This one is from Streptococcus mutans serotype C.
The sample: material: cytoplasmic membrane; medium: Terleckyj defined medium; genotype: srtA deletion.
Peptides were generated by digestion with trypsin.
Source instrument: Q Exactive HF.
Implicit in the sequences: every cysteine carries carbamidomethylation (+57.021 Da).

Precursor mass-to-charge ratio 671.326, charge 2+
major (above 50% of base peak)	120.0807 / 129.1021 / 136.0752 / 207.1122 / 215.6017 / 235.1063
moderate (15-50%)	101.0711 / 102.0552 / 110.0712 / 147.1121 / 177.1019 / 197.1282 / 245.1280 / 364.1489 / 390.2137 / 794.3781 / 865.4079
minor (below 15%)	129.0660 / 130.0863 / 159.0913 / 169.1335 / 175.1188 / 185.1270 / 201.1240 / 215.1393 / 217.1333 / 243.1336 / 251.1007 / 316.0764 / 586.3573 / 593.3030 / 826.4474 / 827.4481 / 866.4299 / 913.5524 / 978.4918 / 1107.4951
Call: AYELAGAFEGWK
ID confidence: 0.99
Modifications: none; Elemental formula: C64H88N14O18; Explained intensity: 70%; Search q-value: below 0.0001; Protein match: Rhodanese-like domain-containing protein (IGS65_008800, A0AAX1K1X8); Location: 98-109; Taxon: Streptococcus mutans; Order taken from the database: A1-Y2, G6-E9, G10-W11
Annotated peaks: {"Y immonium": 136.0752, "F immonium": 120.0807, "a2": 207.1122, "y1-H2O": 129.1021, "b2": 235.1063, "y8": 865.4079, "y1": 147.1121, "y7": 794.3781, "b3": 364.1489, "y3": 390.2137, "E immonium": 102.0552, "int(AG-CO)": 101.0711, "W immonium": 159.0913, "y1-NH3": 130.0863, "int(EL)": 243.1336, "y9": 978.4918, "int(EL-CO)": 215.1393, "int(LA)": 185.1270, "int(AG)": 129.0660}